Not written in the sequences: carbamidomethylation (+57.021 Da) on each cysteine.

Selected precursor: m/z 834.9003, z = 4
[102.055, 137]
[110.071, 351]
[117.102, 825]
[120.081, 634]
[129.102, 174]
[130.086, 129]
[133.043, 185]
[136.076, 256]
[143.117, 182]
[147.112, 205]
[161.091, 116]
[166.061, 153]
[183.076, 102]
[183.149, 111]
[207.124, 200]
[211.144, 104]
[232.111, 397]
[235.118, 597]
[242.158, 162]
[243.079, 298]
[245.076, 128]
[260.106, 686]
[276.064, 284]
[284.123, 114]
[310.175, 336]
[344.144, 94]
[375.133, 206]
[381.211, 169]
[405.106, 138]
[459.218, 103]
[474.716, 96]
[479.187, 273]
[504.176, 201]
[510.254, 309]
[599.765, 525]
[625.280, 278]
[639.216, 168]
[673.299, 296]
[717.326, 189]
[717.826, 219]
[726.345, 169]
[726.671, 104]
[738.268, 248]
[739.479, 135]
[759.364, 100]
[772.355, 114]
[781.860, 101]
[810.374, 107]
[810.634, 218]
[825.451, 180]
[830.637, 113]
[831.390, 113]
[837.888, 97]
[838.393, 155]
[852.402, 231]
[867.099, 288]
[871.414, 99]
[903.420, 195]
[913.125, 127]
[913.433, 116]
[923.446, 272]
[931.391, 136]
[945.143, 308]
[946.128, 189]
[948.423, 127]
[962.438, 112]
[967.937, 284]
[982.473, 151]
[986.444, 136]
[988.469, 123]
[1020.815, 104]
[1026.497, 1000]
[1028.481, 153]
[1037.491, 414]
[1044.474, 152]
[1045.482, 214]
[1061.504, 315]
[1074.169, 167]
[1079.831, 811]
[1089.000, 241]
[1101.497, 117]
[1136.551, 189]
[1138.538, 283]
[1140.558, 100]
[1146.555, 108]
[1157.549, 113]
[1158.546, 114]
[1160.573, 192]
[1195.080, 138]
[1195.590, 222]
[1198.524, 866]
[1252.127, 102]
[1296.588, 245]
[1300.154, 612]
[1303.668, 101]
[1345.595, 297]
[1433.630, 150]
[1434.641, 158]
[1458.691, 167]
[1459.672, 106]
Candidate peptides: {"VCDEPHPLLVKEMIQHCVN[Deamidated]ANIDEAYKI": 0.30, "VCDEPHPLLVKEMIQ[Deamidated]HCVNANIDEAYKI": 0.30, "VCDEPHPLLVKEMIQHCVNAN[Deamidated]IDEAYKI": 0.30}
Positional isomers that this scan does not fully resolve.
From protein: Replication factor C subunit 2 (RFC2, P35250) | Protein's organism: Homo sapiens | Observed mass: 3335.572 Da
What each peak is, assuming the first: imm. E = 102.055, imm. H = 110.071, imm. C(cam) = 133.043, imm. Y = 136.076, a2 = 232.111, b2 = 260.106, b3 = 375.133, internal CDE = 405.106, b8 2+ = 474.716, internal DEPH = 479.187, b4 = 504.176, y9-NH3 2+ = 510.254, y18 3+ = 726.345, y19 3+ = 759.364, parent-NH3 4+ = 830.637, y14 2+ = 838.393, b22 3+ = 867.099, y24 3+ = 945.143, b8 = 948.423, b26 3+ = 1026.497, b9 = 1061.504, y27 3+ = 1079.831, y18 2+ = 1089.000, y19 2+ = 1138.538, b10 = 1160.573, y20 2+ = 1195.080, y20 2+ 13C = 1195.590, y22 2+ = 1300.154

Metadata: Material from Homo sapiens was analysed. Conditions of this sample: extract: diGly (K-epsilon-GG) ubiquitin remnant enrichment; method: triplex SILAC (light/medium/heavy), basic reversed-phase fractionation, Q Exactive; silac mix: light lenalidomide 1 uM, medium lenalidomide 0.1 uM, heavy DMSO; fraction: 8. Which fragmentation method? HCD.